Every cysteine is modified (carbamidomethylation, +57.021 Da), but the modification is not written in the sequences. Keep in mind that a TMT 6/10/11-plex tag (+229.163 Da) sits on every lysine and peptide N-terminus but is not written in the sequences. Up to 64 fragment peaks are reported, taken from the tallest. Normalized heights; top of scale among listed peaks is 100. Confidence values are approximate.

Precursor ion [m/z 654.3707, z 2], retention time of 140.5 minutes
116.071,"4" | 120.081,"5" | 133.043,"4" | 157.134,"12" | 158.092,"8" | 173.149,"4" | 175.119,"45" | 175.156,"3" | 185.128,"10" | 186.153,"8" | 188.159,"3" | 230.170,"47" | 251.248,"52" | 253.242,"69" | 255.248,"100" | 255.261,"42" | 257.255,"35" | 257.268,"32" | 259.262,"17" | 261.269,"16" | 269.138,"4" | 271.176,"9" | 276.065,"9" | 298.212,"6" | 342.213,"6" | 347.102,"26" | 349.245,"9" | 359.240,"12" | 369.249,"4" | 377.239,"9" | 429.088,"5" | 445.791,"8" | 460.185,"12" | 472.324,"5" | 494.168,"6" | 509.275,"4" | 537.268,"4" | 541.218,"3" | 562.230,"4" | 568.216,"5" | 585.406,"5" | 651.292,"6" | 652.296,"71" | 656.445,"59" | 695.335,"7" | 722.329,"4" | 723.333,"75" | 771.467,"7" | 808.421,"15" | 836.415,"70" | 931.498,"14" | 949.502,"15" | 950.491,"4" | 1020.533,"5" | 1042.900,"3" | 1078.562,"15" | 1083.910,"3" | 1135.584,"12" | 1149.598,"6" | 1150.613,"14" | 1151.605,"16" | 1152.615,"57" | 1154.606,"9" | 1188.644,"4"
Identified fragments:
175.12  y1
359.24  y3
472.32  y4
585.41  y5
656.45  y6
771.47  y7
931.50  y8
377.24  b1
537.27  b2
652.30  b3
723.33  b4
836.42  b5
949.50  b6
1020.53  b7
158.09  y1-NH3
271.18  y2-NH3
342.21  y3-NH3
349.25  a1
509.28  a2
695.34  a4
808.42  a5
298.21  ALL internal
347.10  CDA internal
369.25  ALLA internal
460.19  CDAL internal
120.08  immonium F
133.04  immonium C(cam)
230.17  whole tag
First choice: FCDALLAIR (near certain)
Modified residues: only the fixed ones
Elemental formula: C56[13C]4H99N14[15N]O15S
Intensity explained: 48%
Bond coverage: 8 of 8
Observed mass: 1306.727 Da
Stretches of unproven order: none

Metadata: The sample derives from Cyprinodon variegatus. Recorded for this sample: run type: fraction series; material: liver; sex: male; TMT mix: 5 ethinyl estradiol 100 ng/L pools and 5 solvent control (DMSO) pools; time: 7 days exposure. The proteins had been digested by trypsin. Instrument: LTQ Orbitrap Elite.